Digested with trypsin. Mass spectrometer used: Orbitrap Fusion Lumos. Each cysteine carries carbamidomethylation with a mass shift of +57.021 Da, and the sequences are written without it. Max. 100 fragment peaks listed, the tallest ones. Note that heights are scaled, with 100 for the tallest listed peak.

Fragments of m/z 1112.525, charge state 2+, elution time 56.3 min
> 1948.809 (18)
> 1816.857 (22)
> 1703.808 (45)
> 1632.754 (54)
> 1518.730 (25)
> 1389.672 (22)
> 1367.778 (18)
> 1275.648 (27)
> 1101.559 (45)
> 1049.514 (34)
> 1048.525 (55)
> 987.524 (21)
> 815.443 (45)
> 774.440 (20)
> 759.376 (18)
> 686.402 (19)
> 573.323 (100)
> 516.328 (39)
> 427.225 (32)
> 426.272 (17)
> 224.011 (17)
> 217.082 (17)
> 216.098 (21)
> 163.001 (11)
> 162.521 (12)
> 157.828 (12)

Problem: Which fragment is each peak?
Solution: b4 516.328, b7 815.443, b9 987.524, b10 1101.559, b12 1275.648, b13 1389.672, b14^2+ 759.376, b15 1632.754, b16 1703.808, b17 1816.857, y2-18 216.098, y2-17 217.082

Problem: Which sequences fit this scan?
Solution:
- VLFRPSDTANSSNQDALSSNT	99%

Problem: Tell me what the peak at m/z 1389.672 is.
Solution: The m/z 1389.672 peak is b13, meaning the first 13 residues (VLFRPSDTANSSN), charge 1+.

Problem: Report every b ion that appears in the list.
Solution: b4, b7, b9, b10, b12, b13, b14, b15, b16 and b17.